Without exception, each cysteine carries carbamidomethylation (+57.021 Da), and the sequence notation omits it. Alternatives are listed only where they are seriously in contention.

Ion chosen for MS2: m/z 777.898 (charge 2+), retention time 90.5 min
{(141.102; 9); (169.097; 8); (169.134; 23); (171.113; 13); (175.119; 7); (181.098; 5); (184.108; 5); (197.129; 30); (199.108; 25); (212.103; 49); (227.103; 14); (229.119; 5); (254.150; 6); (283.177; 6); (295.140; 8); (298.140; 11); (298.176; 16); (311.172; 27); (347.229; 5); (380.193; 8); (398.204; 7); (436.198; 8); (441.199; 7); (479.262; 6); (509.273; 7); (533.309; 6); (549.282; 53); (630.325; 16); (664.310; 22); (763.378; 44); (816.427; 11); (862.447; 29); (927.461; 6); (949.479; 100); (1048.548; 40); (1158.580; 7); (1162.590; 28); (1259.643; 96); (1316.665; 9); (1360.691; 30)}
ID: APEVDVQGPEWSLK
Match probability: 0.90
PTMs: none
Molecular formula: C70H107N17O23
Intensity explained: 8%
Protein match: AHNAK nucleoprotein (Ahnak, E9Q616)
Position in protein: 1111-1124
Species: Mus musculus
Peak annotations:
{(141.102; 9) "a2"; (169.097; 8) "b2"; (169.134; 23) "?"; (171.113; 13) "?"; (175.119; 7) "?"; (181.098; 5) "?"; (184.108; 5) "?"; (197.129; 30) "?"; (199.108; 25) "?"; (212.103; 49) "?"; (227.103; 14) "?"; (229.119; 5) "?"; (254.150; 6) "?"; (283.177; 6) "?"; (295.140; 8) "?"; (298.140; 11) "b3"; (298.176; 16) "?"; (311.172; 27) "?"; (347.229; 5) "y3"; (380.193; 8) "?"; (398.204; 7) "?"; (436.198; 8) "?"; (441.199; 7) "?"; (479.262; 6) "?"; (509.273; 7) "?"; (533.309; 6) "y4"; (549.282; 53) "?"; (630.325; 16) "?"; (664.310; 22) "?"; (763.378; 44) "?"; (816.427; 11) "y7"; (862.447; 29) "?"; (927.461; 6) "y8-17"; (949.479; 100) "?"; (1048.548; 40) "?"; (1158.580; 7) "y10"; (1162.590; 28) "?"; (1259.643; 96) "?"; (1316.665; 9) "?"; (1360.691; 30) "?"}

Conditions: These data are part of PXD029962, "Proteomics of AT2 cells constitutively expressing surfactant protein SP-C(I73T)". The sample was obtained from Mus musculus. Conditions of this sample: strain: C57BL/6J; material: isolated lung alveolar type 2 cells; genotype: Sftpc I73T knock-in (I73T/CreERT). Digest: trypsin. Instrument: Q Exactive HF, HCD.